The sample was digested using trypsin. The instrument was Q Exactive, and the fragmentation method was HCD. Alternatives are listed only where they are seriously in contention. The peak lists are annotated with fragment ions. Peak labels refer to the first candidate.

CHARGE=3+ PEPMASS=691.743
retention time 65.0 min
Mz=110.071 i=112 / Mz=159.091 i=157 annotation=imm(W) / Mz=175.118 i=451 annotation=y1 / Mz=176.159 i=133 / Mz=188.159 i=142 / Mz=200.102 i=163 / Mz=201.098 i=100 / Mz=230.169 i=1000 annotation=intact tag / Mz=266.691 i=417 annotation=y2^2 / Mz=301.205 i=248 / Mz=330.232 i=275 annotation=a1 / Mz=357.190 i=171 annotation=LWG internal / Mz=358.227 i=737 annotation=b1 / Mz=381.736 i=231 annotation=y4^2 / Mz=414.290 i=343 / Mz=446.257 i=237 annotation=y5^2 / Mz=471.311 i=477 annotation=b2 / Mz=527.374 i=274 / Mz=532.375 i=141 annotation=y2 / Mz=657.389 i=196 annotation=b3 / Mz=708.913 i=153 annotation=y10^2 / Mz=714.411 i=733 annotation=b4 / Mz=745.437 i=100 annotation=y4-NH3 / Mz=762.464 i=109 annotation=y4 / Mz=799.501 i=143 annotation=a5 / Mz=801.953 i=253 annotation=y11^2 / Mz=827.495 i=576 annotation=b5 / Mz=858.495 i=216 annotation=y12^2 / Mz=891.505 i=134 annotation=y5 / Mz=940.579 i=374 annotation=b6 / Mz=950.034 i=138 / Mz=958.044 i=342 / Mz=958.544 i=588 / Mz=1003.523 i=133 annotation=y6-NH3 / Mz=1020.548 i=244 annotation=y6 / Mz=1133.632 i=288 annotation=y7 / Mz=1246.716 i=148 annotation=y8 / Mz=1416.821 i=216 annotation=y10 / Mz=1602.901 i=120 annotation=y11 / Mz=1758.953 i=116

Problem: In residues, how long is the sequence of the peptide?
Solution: 13 residues.

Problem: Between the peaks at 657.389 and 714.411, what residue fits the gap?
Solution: It works out to 57.022, which fits glycine (G) (residue mass 57.021).

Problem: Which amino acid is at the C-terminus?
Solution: R = arginine.

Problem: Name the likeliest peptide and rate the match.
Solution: [+229.1629]-QLWGLLIEETEK[+229.1629]R
Posterior probability: 99%